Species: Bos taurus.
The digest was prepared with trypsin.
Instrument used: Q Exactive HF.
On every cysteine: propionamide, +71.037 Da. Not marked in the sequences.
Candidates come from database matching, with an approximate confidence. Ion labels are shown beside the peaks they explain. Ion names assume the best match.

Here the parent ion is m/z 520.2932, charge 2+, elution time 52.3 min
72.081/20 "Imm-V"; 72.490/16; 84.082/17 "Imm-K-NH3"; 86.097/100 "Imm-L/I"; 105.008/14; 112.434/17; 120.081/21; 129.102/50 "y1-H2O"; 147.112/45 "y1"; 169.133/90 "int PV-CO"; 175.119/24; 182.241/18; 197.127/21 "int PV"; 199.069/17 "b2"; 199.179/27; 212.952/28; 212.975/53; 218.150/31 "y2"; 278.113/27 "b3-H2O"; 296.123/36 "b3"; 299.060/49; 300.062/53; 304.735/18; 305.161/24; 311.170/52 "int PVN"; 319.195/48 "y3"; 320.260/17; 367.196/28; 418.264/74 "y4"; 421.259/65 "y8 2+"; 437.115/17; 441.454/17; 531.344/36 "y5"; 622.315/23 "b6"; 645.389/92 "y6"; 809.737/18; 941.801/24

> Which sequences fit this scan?
(pyro)-QSPVNIVTAK
Probability: 99%

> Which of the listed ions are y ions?
y1, y2, y3, y4, y5, y6 and y8.